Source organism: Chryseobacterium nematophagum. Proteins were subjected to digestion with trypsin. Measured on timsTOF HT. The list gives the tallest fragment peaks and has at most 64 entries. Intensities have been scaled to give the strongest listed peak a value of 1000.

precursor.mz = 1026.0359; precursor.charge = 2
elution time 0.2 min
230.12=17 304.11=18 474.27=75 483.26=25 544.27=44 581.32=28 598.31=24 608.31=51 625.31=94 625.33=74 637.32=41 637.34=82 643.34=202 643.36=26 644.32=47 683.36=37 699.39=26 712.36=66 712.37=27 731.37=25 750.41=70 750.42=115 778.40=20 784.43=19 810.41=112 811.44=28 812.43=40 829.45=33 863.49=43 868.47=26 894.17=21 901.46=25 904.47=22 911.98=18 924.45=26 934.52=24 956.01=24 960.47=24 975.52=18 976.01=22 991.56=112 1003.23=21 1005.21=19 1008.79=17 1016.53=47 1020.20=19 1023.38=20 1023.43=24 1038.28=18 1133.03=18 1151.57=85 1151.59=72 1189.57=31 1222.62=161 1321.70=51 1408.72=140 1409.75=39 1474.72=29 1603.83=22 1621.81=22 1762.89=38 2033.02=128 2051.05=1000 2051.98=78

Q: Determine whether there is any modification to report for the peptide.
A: Modified: yes (carbamidomethylation on C10).

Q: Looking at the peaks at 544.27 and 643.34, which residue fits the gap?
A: The residue mass of valine (V) is 99.07, which matches the gap of 99.07.

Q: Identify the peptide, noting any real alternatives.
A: TQSLNVSVAC[Carbamidomethyl]GAILYEAVR, almost certain

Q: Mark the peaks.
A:
ion	m/z
b(2)	230.12
y(4)	474.27
b(5)	544.27
b(6)-H2O	625.33
y(5)	637.34
b(6)	643.34
b(7)-H2O	712.36
y(6)	750.42
b(8)-H2O	811.44
b(8)	829.45
y(7)	863.49
y(8)	934.52
y(18)++	975.52
y(9)	991.56
y(10)	1151.59
y(11)	1222.62
y(12)	1321.70
y(13)	1408.72
y(15)-H2O	1603.83
y(15)	1621.81
p	2051.05

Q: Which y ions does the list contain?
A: y4, y5, y6, y7, y8, y9, y10, y11, y12, y13, y15 and y18.

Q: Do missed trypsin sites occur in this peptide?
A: No, none.

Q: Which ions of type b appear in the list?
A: b2, b5, b6 and b8.